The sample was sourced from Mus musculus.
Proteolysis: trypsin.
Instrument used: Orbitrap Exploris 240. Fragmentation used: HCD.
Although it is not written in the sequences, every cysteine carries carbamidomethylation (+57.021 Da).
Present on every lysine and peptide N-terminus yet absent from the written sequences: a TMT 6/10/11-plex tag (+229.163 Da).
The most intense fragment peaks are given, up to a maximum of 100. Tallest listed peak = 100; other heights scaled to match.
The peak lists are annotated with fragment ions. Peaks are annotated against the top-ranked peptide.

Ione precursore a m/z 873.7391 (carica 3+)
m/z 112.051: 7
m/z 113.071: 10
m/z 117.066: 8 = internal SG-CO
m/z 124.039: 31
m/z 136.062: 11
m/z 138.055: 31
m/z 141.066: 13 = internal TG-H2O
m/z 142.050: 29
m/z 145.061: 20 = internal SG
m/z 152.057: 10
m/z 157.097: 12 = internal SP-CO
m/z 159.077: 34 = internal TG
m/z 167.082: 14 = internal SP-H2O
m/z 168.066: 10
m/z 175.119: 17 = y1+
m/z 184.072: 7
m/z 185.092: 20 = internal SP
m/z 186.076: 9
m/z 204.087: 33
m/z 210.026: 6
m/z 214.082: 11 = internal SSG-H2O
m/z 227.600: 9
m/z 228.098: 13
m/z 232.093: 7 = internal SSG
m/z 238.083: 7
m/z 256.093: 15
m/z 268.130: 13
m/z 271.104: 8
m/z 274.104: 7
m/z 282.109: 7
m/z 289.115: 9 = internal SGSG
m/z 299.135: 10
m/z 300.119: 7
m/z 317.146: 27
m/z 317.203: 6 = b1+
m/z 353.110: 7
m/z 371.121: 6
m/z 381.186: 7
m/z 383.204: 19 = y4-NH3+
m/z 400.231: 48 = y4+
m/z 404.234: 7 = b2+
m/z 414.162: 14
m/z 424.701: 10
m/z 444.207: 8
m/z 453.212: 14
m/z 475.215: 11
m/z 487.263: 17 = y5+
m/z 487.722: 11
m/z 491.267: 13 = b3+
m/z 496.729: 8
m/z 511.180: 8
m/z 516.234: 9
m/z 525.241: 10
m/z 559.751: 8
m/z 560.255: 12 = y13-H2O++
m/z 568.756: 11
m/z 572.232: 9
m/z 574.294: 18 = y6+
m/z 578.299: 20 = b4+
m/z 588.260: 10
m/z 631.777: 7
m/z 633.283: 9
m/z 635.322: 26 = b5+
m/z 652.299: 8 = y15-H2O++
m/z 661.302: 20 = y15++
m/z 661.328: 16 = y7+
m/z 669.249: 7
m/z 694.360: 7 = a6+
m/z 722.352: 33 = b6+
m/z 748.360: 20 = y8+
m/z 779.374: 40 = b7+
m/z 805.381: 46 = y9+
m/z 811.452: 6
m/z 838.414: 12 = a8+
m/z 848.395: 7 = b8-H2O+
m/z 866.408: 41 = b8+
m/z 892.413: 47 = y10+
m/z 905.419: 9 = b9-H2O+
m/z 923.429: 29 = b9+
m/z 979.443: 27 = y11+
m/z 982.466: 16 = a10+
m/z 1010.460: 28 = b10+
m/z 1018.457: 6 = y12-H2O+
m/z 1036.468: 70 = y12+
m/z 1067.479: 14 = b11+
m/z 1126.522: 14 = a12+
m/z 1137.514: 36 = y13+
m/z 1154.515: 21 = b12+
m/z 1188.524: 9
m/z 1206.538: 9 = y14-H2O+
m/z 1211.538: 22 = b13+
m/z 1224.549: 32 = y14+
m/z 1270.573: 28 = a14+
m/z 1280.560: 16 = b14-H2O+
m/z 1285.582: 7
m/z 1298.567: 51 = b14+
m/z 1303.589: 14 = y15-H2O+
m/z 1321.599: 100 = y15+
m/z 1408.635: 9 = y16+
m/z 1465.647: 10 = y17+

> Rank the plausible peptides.
SSSSGSGSGSGSGSPSTGSSGSSSSPGAR - probable